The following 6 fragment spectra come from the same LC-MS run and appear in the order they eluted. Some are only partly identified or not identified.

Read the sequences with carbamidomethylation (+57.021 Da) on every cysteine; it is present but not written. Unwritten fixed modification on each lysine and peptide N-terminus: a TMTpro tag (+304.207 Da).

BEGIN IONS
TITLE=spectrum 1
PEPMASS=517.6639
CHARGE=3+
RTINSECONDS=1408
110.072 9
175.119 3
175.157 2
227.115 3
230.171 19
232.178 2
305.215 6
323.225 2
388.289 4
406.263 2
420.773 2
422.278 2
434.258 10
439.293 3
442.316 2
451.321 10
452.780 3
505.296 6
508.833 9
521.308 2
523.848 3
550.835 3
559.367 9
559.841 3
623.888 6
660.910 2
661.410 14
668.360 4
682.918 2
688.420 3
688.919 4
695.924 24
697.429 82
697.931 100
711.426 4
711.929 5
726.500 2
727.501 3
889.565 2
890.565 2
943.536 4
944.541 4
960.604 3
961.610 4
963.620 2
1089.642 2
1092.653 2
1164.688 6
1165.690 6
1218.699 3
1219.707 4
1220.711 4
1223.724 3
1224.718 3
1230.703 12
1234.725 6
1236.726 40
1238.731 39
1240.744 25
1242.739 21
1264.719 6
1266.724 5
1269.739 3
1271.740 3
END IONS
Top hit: none found

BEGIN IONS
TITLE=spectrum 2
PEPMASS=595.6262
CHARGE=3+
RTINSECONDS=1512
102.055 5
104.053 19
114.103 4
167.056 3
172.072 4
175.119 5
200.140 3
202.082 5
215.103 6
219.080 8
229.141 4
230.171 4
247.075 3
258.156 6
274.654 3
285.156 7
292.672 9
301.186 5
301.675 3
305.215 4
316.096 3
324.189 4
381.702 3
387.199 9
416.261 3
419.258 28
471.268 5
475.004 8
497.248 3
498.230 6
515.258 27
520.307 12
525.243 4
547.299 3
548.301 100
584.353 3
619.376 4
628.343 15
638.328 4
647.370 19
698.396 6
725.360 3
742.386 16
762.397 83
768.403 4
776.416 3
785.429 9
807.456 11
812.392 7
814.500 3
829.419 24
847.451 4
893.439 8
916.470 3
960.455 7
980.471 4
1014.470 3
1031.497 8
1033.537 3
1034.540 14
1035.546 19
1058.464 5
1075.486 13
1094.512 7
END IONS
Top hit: none found

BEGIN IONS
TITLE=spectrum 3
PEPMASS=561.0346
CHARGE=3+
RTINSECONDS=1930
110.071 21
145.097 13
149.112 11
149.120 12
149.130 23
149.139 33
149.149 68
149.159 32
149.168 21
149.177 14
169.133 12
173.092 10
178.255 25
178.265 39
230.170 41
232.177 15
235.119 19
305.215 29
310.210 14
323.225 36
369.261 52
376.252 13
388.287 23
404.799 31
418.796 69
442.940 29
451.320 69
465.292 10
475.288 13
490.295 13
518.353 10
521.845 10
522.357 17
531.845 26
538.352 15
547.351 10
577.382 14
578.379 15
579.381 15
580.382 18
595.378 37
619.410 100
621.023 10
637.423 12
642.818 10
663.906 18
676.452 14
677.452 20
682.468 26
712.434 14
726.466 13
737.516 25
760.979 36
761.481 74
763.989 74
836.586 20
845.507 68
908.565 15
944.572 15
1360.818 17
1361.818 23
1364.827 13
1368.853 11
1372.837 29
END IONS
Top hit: KVPEPAK
Posterior probability: 65%
Close rivals: none in contention
Ion assignments: 451.320 [y1] | 522.357 [y2] | 619.410 [y3] | 310.210 [y3^2] | 845.507 [y5] | 944.572 [y6] | 737.516 [b1] | 369.261 [b1^2] | 836.586 [b2] | 418.796 [b2^2] | 531.845 [b4^2] | 305.215 [cleaved tag]

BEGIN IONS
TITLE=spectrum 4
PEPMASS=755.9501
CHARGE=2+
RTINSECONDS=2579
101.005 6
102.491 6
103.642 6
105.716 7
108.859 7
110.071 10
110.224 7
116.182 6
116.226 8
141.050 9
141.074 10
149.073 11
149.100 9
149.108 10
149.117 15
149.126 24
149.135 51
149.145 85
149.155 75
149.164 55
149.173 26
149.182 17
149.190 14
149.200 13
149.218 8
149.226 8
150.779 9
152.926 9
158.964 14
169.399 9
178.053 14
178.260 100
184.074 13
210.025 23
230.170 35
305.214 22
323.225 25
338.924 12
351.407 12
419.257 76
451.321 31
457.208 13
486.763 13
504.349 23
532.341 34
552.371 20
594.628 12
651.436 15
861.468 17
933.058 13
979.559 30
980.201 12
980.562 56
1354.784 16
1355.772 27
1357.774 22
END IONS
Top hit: NIPCAVTK
Posterior probability: 60%
Close rivals: none in contention
Ion assignments: 451.321 [y1] | 552.371 [y2] | 651.436 [y3] | 979.559 [y6] | 419.257 [b1] | 532.341 [b2] | 504.349 [a2] | 305.214 [cleaved tag]

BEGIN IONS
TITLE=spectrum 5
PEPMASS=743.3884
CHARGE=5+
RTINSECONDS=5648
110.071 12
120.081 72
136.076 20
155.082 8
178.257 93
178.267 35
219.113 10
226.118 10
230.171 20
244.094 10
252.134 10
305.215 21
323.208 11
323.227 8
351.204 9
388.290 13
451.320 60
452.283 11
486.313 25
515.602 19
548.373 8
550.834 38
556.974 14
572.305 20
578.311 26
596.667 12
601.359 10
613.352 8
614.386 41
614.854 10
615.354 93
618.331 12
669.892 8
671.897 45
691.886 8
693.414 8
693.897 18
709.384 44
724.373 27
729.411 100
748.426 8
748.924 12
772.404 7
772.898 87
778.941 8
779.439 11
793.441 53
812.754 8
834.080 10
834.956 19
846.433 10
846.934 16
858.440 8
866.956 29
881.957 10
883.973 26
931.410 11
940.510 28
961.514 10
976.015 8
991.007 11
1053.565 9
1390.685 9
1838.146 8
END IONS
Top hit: not identified

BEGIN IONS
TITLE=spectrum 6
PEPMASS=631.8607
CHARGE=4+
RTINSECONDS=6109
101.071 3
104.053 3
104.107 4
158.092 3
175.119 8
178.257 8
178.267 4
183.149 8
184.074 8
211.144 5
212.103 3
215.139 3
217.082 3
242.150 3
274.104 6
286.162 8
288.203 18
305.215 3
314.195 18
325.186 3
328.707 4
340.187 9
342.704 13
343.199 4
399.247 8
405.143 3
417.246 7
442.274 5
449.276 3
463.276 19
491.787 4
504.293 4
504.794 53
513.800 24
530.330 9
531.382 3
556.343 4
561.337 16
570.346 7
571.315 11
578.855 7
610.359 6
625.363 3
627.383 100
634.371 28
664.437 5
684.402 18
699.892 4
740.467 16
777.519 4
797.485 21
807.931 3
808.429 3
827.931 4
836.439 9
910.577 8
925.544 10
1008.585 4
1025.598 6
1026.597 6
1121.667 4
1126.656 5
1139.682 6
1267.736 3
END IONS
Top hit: HEIIQTLQMTDGLIPLEIR
Posterior probability: 99%
Close rivals: none in contention
Formula: C106[13C]7H191N27[15N]2O33S; Precursor error: +3.2 ppm; Cleavages seen: 18 of 18
Ion assignments: 175.119 [y1] | 288.203 [y2] | 417.246 [y3] | 530.330 [y4] | 627.383 [y5] | 314.195 [y5^2] | 740.467 [y6] | 910.577 [y8] | 1025.598 [y9] | 1126.656 [y10] | 442.274 [b1] | 571.315 [b2] | 286.162 [b2^2] | 684.402 [b3] | 342.704 [b3^2] | 797.485 [b4] | 399.247 [b4^2] | 925.544 [b5] | 463.276 [b5^2] | 1026.597 [b6] | 513.800 [b6^2] | 1139.682 [b7] | 570.346 [b7^2] | 1267.736 [b8] | 634.371 [b8^2] | 699.892 [b9^2] | 807.931 [b11^2] | 836.439 [b12^2] | 158.092 [y1-17] | 610.359 [y5-17] | 1008.585 [b6-18] | 504.794 [b6-18^2] | 1121.667 [b7-18] | 561.337 [b7-18^2] | 625.363 [b8-18^2] | 827.931 [b12-17^2] | 183.149 [int. IP-28] | 211.144 [int. IP] | 215.139 [int. TL] | 217.082 [int. TD] | 242.150 [int. IQ] | 274.104 [int. TDG] | 325.186 [int. IQT-18] | 340.187 [int. PLE] | 343.199 [int. IQT] | 405.143 [int. MTDG] | 101.071 [imm(Q)] | 104.053 [imm(M)] | 305.215 [cleaved tag] | 808.429 [b11^2 isotope]

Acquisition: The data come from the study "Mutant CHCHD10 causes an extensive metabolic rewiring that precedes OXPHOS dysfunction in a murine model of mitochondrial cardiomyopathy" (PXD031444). The biological source of the sample is Mus musculus. Recorded for this sample: material: heart. Digestion was done with trypsin. The spectra come from Orbitrap Fusion Lumos, and fragmentation was by HCD.